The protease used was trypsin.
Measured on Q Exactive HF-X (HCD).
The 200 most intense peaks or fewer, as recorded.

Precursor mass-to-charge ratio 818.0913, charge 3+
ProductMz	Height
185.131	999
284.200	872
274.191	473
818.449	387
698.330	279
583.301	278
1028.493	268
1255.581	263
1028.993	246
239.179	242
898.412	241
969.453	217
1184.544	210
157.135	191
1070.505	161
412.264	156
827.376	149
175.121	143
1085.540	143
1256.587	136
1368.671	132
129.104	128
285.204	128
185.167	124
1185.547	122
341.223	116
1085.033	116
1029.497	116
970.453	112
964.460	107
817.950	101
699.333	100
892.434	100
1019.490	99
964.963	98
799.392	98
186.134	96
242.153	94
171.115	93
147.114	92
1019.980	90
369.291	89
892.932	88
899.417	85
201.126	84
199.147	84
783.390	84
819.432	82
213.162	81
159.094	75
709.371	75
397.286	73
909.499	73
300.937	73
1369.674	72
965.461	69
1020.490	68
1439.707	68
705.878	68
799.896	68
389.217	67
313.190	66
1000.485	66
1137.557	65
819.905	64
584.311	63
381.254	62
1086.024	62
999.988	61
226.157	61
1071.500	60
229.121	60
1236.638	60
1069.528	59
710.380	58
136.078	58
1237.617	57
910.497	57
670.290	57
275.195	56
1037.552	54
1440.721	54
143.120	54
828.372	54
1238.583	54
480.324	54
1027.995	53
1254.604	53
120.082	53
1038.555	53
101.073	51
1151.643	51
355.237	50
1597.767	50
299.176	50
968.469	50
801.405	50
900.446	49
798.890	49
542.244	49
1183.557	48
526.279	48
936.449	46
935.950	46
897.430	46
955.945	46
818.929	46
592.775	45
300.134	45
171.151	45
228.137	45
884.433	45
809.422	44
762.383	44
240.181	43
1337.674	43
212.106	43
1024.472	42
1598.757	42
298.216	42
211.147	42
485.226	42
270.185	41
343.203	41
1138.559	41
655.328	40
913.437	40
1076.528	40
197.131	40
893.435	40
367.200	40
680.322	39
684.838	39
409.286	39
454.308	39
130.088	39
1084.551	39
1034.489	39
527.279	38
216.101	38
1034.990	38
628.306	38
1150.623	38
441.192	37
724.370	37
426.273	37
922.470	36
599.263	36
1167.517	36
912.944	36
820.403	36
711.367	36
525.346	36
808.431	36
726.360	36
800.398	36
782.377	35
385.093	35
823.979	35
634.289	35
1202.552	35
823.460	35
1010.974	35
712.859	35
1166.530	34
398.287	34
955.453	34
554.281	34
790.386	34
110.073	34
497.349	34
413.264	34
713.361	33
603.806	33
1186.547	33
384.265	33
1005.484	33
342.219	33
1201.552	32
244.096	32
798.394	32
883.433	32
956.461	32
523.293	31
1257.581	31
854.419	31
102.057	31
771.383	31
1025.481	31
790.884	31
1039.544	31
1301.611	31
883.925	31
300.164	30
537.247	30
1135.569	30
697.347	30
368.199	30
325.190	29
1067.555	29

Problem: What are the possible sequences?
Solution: IAVLGAGSWGTALANTAAEN[Deamidated]GHDVR [almost certain, 99%]

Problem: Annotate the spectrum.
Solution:
102.06 → immonium E
110.07 → immonium H
143.12 → int AV-CO
157.14 → a2
159.09 → immonium W
171.12 → int AV
175.12 → y1
185.13 → b2
185.17 → int VL-CO
186.13 → b2 iso1
213.16 → int VL
216.10 → int NT
242.15 → int LGA
270.19 → int VLG
274.19 → y2
275.20 → y2 iso1
284.20 → b3
285.20 → b3 iso1
299.18 → int LAN
341.22 → int AVLG
343.20 → int GTAL
369.29 → a4
389.22 → y3
397.29 → b4
398.29 → b4 iso1
441.19 → y8-NH3++
454.31 → b5
485.23 → y9++
497.35 → a6
525.35 → b6
526.28 → y4
583.30 → y5
592.78 → y11++
680.32 → y6-H2O
684.84 → y13++
698.33 → y6
699.33 → y6 iso1
790.39 → y16-H2O++
790.88 → y16-H2O++ iso1
799.39 → y16++
799.90 → y16++ iso1
800.40 → y16++ iso2
827.38 → y7
883.43 → y17-H2O++
892.43 → y17++
892.93 → y17++ iso1
893.44 → y17++ iso2
898.41 → y8
899.42 → y8 iso1
935.95 → y18++
936.45 → y18++ iso1
955.45 → y19-H2O++
955.95 → y19-NH3++
964.46 → y19++
964.96 → y19++ iso1
965.46 → y19++ iso2
969.45 → y9
970.45 → y9 iso1
999.99 → y20++
1000.49 → y20++ iso1
1019.49 → y21-H2O++
1028.49 → y21++
1028.99 → y21++ iso1
1029.50 → y21++ iso2
1070.51 → y10
1071.50 → y10 iso1
1076.53 → y22-NH3++
1085.03 → y22++
1085.54 → y22++ iso1
1166.53 → y11-H2O
1167.52 → y11-NH3
1184.54 → y11
1185.55 → y11 iso1
1186.55 → y11 iso2
1255.58 → y12
1256.59 → y12 iso1
1257.58 → y12 iso2
1368.67 → y13
1369.67 → y13 iso1
1439.71 → y14
1440.72 → y14 iso1
1597.77 → y16
1598.76 → y16 iso1

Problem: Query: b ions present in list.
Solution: b2, b3, b4, b5 and b6.

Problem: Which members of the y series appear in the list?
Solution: y1, y2, y3, y4, y5, y6, y7, y8, y9, y10, y11, y12, y13, y14, y16, y17, y18, y19, y20, y21 and y22.

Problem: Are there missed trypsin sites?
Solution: The peptide contains none.